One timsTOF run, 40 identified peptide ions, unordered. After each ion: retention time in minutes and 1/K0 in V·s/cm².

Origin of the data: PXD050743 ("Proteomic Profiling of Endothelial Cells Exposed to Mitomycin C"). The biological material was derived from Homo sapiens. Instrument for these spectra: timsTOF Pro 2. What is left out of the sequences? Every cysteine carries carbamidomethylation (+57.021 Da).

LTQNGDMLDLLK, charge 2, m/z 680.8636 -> 1/K0 0.967, RT 46.2 min
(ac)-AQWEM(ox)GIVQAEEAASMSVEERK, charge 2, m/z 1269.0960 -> 1/K0 1.490, RT 45.7 min
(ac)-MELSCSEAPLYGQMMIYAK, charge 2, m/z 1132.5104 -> 1/K0 1.253, RT 60.0 min
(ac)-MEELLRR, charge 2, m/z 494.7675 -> 1/K0 0.811, RT 36.8 min
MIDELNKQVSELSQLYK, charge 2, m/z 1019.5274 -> 1/K0 1.165, RT 47.9 min
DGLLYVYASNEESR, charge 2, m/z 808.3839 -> 1/K0 1.041, RT 35.5 min
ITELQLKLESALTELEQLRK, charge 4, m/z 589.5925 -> 1/K0 0.821, RT 60.1 min
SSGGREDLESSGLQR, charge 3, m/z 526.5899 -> 1/K0 0.770, RT 10.6 min
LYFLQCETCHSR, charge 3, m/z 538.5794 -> 1/K0 0.796, RT 26.0 min
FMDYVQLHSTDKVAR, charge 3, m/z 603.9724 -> 1/K0 0.888, RT 24.6 min
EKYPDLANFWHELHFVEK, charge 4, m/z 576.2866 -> 1/K0 0.825, RT 53.9 min
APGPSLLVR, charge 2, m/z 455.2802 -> 1/K0 0.786, RT 37.0 min
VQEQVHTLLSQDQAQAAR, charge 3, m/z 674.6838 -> 1/K0 0.886, RT 19.7 min
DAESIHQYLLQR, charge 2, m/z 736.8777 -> 1/K0 0.998, RT 26.4 min
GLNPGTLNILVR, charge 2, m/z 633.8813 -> 1/K0 0.933, RT 46.7 min
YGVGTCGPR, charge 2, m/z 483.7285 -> 1/K0 0.815, RT 10.1 min
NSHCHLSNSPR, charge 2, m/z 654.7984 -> 1/K0 0.934, RT 5.5 min
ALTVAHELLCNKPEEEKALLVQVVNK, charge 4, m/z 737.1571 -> 1/K0 0.951, RT 43.7 min
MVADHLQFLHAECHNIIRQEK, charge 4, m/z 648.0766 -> 1/K0 0.878, RT 28.5 min
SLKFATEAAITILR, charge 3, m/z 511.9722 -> 1/K0 0.810, RT 48.3 min
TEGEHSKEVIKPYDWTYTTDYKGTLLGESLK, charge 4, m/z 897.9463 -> 1/K0 1.053, RT 41.6 min
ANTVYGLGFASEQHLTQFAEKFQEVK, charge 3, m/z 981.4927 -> 1/K0 1.154, RT 53.7 min
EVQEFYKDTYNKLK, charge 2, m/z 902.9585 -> 1/K0 1.102, RT 22.7 min
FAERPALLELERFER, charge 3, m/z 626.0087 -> 1/K0 0.904, RT 40.4 min
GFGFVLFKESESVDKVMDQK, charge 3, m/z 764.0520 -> 1/K0 1.002, RT 50.2 min
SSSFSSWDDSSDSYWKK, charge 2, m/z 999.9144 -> 1/K0 1.131, RT 29.4 min
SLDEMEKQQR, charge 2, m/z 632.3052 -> 1/K0 0.915, RT 8.9 min
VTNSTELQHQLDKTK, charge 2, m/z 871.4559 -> 1/K0 1.095, RT 11.9 min
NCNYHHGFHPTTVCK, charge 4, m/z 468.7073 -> 1/K0 0.783, RT 8.2 min
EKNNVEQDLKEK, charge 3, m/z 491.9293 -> 1/K0 0.832, RT 7.3 min
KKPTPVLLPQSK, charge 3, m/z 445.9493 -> 1/K0 0.708, RT 13.6 min
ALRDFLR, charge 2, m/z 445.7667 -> 1/K0 0.786, RT 23.3 min
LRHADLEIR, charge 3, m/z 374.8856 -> 1/K0 0.748, RT 12.0 min
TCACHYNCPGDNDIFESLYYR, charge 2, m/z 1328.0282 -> 1/K0 1.261, RT 42.7 min
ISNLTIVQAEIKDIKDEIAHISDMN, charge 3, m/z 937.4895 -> 1/K0 1.043, RT 61.7 min
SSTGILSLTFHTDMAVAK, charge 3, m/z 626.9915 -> 1/K0 0.817, RT 48.0 min
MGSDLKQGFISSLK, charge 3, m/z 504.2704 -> 1/K0 0.827, RT 31.6 min
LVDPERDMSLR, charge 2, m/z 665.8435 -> 1/K0 0.953, RT 22.5 min
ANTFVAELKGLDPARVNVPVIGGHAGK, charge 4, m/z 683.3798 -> 1/K0 0.944, RT 49.7 min
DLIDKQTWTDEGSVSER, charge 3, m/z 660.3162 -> 1/K0 0.811, RT 26.7 min